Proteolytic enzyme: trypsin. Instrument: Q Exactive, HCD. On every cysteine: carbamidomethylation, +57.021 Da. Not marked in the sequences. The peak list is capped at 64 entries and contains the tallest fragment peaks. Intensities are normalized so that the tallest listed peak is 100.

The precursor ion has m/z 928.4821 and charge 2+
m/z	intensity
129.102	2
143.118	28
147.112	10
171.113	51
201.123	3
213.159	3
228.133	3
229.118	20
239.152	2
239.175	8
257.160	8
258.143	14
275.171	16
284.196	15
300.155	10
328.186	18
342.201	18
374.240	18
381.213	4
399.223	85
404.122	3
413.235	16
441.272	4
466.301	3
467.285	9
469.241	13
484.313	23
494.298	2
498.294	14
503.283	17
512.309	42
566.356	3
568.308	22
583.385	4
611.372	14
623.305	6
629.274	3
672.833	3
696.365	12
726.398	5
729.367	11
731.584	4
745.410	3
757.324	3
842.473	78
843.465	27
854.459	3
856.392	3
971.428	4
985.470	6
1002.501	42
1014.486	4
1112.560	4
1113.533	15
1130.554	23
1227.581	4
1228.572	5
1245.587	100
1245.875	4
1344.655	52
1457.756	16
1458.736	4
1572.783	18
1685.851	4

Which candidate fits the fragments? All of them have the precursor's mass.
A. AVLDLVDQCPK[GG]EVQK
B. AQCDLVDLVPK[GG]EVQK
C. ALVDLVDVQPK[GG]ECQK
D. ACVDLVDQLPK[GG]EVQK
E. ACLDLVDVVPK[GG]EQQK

AVLDLVDQCPK[GG]EVQK, candidate A.

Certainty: 99%
Identified fragments:
147.112	y1
275.171	y2
374.240	y3
503.283	y4
745.410	y5
842.473	y6
1002.501	y7
1130.554	y8
1245.587	y9
623.305	y9++
1344.655	y10
672.833	y10++
1457.756	y11
729.367	y11++
1572.783	y12
1685.851	y13
171.113	b2
284.196	b3
399.223	b4
512.309	b5
611.372	b6
726.398	b7
854.459	b8
1014.486	b9
129.102	y1-H2O
257.160	y2-H2O
258.143	y2-NH3
985.470	y7-NH3
1112.560	y8-H2O
1113.533	y8-NH3
1227.581	y9-H2O
1228.572	y9-NH3
381.213	b4-H2O
494.298	b5-H2O
143.118	a2
484.313	a5
583.385	a6
201.123	int. LD-CO
213.159	int. VL
228.133	int. VQ
229.118	int. LD
328.186	int. VLD
342.201	int. LDL
404.122	int. DQC
441.272	int. VLDL
469.241	int. PK[GG]E
568.308	int. PK[GG]EV
629.274	int. CPK[GG]E
696.365	int. PK[GG]EVQ